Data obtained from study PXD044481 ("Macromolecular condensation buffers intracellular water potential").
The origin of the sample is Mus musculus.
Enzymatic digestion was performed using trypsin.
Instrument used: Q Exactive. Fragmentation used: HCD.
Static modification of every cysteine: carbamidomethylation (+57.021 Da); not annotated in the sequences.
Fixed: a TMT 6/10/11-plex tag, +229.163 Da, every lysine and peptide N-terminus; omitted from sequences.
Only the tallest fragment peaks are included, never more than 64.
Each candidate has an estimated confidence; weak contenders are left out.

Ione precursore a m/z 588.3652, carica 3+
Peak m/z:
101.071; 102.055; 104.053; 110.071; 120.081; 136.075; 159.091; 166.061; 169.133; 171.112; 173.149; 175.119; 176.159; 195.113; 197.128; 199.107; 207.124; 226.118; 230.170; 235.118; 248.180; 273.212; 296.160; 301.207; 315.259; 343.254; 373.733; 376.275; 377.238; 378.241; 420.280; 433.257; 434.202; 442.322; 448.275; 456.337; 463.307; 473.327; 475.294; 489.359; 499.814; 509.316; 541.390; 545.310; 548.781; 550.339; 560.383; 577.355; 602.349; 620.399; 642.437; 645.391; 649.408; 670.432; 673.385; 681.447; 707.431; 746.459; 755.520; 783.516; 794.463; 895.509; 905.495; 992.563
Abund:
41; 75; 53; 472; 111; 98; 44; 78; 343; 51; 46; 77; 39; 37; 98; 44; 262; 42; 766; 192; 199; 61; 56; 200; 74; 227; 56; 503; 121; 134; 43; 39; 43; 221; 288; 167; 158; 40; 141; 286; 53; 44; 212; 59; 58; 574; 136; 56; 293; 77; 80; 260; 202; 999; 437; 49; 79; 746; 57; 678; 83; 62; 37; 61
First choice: LVVELPHPVSSK, 99%
Modifications: only the fixed ones; Chemical formula: C76[13C]8H141N17[15N]2O21; Precursor mass error: -1.2 ppm; Intensity explained: 62%; Cleavages seen: 10 of 11; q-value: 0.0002; Protein match: Prostaglandin reductase-3 (Ptgr3, Q8BGC4); Position in protein: 365-376; Species: Mus musculus; Precursor neutral mass: 1762.074 Da
Fragment annotation: 102.055 [immonium E], 110.071 [immonium H], 169.133 [int. PV-CO], 197.128 [int. PV], 207.124 [int. PH-CO], 230.170 [tag ion], 235.118 [int. PH], 315.259 [a1], 343.254 [b1], 373.733 [y5++], 376.275 [y1], 433.257 [y6-H2O++], 442.322 [b2], 463.307 [y2], 509.316 [b7++], 541.390 [b3], 550.339 [y3], 642.437 [a4], 649.408 [y4], 670.432 [b4], 746.459 [y5], 755.520 [a5], 783.516 [b5]